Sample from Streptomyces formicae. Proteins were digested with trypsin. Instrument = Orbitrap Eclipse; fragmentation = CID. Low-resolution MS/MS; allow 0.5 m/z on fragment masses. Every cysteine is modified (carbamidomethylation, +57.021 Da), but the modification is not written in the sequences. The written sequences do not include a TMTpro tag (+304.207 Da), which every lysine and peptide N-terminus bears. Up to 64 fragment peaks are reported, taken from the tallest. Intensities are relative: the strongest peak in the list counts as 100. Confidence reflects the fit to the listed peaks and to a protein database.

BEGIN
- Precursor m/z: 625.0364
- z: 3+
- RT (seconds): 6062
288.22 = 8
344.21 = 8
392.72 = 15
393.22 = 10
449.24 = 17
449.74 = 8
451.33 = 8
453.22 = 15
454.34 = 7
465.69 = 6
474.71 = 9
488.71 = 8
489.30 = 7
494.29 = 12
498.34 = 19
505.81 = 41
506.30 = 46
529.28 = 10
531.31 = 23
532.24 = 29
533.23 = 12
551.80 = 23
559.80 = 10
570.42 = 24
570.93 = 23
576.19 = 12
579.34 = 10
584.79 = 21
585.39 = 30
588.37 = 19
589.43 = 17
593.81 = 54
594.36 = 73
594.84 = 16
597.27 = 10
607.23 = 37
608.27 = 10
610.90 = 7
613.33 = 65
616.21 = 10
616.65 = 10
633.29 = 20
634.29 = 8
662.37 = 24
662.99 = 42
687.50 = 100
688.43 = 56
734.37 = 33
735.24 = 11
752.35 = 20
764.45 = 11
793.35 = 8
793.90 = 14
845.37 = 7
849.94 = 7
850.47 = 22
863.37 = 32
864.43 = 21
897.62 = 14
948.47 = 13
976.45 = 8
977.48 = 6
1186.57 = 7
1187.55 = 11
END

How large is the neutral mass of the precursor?
Applying (m/z − 1.00728) × 3 yields 1872.087 Da.

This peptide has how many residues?
14 residues in total.

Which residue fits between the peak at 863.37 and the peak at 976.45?
The difference is 113.08, which corresponds to leucine or isoleucine (L/I), residue mass 113.08.

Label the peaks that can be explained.
mz,ion
687.50,b4
688.43,b4 M+1
593.81,y10++
506.30,b7++
734.37,y6
863.37,y7
532.24,y4
570.42,b3-H2O or b8++
662.37,b10-H2O++
850.47,b13++
584.79,y10-H2O++
864.43,y7 M+1
633.29,y5
588.37,b3
897.62,b6
793.90,b12++
533.23,y4 M+1
735.24,y6 M+1
634.29,y5 M+1
488.71,y8++
288.22,y2
344.21,b4++
976.45,y8
845.37,y7-H2O
1186.57,y10

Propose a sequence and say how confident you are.
IGIVPLLETTDELR [confident]

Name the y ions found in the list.
y2, y4, y5, y6, y7, y8 and y10.

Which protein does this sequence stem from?
Phosphoenolpyruvate carboxylase (ppc, A0A291Q9V6), residues 525 to 538.

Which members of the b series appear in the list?
b3, b4, b6, b7, b12 and b13.

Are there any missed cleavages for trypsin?
None were missed.